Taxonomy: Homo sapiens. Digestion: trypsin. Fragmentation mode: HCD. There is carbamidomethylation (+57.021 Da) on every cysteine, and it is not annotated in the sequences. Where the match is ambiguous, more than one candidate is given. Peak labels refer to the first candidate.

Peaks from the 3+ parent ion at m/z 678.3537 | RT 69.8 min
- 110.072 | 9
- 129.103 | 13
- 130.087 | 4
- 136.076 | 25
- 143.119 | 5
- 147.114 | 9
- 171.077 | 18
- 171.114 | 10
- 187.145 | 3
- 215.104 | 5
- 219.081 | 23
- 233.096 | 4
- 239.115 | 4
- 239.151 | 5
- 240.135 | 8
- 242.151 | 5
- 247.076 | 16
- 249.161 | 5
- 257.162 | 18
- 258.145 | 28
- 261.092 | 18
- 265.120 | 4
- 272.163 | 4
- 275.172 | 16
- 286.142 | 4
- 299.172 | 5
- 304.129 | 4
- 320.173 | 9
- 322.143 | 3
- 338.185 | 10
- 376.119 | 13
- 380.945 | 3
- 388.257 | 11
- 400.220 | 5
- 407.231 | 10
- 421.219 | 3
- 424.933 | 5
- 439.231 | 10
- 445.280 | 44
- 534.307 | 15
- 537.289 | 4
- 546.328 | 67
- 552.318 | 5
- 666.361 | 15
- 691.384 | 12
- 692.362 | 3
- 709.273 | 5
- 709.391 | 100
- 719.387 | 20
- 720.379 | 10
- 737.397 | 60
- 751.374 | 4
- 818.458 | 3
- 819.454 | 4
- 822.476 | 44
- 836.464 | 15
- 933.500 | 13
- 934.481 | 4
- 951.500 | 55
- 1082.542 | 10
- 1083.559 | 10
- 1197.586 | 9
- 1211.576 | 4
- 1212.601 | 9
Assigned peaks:
147.11 y(1) +K
275.17 y(2) +Q
388.26 y(3) +L
445.28 y(4) +G
546.33 y(5) +T
709.39 y(6) +Y
822.48 y(7) +L
1197.59 y(10) +DME
338.19 b(3) +SLH
439.23 b(4) +T
552.32 b(5) +L
666.36 b(6) +N
737.40 b(7) +A
836.46 b(8) +V
951.50 b(9) +D
1082.54 b(10) +M
1211.58 b(11) +E
129.10 y(1)-H2O
130.09 y(1)-NH3
257.16 y(2)-H2O
258.15 y(2)-NH3
691.38 y(6)-H2O
692.36 y(6)-NH3
933.50 y(8)-H2O
320.17 b(3)-H2O
421.22 b(4)-H2O
534.31 b(5)-H2O
719.39 b(7)-H2O
720.38 b(7)-NH3
818.46 b(8)-H2O
143.12 AV-CO internal
171.11 AV internal
215.10 VD internal
219.08 DM-CO internal
233.10 ME-CO internal
239.12 HT internal
242.15 LQ internal
247.08 DM internal
261.09 ME internal
265.12 YT internal
272.16 TGL internal
286.14 AVD internal
299.17 LNA internal
304.13 YTG-H2O internal
322.14 YTG internal
376.12 DME internal
400.22 TLNA internal
110.07 imm(H)
136.08 imm(Y)
Top candidate: SLHTLNAVDMELYTGLQK - almost certain
Calculated monoisotopic mass: 2032.0299 Da
Bond coverage: 15 of 17
Protein: NT-3 growth factor receptor (NTRK3, Q16288)
Residues: 90-107
Protein's organism: Homo sapiens
Order taken from the database: S1-H3